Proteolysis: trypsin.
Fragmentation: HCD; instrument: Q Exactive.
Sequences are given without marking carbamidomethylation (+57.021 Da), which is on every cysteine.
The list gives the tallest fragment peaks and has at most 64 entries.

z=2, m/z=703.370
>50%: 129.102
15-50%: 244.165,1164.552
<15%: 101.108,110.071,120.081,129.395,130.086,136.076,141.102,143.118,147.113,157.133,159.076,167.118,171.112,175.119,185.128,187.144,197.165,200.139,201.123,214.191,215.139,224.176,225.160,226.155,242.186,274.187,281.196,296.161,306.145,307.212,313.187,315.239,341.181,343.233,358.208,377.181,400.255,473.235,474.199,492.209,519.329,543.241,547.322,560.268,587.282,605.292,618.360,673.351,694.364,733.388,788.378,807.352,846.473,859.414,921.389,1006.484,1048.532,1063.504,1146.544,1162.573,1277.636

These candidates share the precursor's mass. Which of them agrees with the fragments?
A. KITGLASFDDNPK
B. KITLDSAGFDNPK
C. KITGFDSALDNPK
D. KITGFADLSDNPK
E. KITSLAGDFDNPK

Answer: D

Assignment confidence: 99%
Assignments:
mz,ion
101.108,a1
120.081,Imm-F
129.102,y1-H2O
130.086,y1-NH3
147.113,y1
159.076,int TG
187.144,int IT-CO
201.123,int LS
214.191,a2
215.139,int IT
224.176,b2-H2O
225.160,b2-NH3
226.155,y2-H2O
242.186,b2
244.165,y2
306.145,int TGF
315.239,a3
341.181,y3-NH3
343.233,b3
358.208,y3
377.181,int TGFA
400.255,b4
473.235,y4
519.329,a5
543.241,y5-NH3
547.322,b5
560.268,y5
618.360,b6
673.351,y6
694.364,precursor-H2O++
733.388,b7
788.378,y7
846.473,b8
859.414,y8
1006.484,y9
1048.532,b10
1063.504,y10
1146.544,y11-H2O
1162.573,b11
1164.552,y11
1277.636,y12